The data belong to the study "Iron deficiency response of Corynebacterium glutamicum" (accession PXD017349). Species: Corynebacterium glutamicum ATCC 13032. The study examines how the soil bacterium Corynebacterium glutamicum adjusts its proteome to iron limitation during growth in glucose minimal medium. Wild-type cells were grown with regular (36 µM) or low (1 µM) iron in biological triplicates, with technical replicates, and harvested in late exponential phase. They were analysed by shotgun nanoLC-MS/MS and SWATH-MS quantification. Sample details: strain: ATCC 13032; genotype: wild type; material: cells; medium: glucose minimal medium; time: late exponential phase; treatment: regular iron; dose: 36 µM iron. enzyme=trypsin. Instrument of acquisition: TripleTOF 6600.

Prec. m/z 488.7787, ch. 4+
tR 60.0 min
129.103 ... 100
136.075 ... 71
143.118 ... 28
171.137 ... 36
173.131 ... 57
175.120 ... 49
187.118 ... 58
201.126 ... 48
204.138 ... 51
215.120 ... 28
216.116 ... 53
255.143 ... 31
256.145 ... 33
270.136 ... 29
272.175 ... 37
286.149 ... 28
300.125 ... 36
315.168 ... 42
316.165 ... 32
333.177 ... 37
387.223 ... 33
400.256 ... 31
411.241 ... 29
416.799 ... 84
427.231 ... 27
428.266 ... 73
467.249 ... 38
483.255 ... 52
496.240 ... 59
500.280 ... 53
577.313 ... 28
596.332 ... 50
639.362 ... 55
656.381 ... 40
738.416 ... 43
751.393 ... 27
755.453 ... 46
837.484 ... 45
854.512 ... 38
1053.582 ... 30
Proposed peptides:
  SKGINPSDVTVVVLDRPR - 90%
Modifications: none; Precursor mass error: +0.3 ppm; Intensity explained: 33%; Bond coverage: 7 of 17; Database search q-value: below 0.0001; From protein: Fructose-1,6-bisphosphatase class 2 (glpX, Q6M6E7); Residues: 158-175; Taxon: Corynebacterium glutamicum
What each peak is: 175.120 y1, 255.143 b3-H2O, 272.175 y2, 411.241 y3-NH3, 428.266 y3, 483.255 b5-NH3, 500.280 b5, 639.362 y5-NH3, 656.381 y5, 738.416 y6-NH3, 755.453 y6, 837.484 y7-NH3, 854.512 y7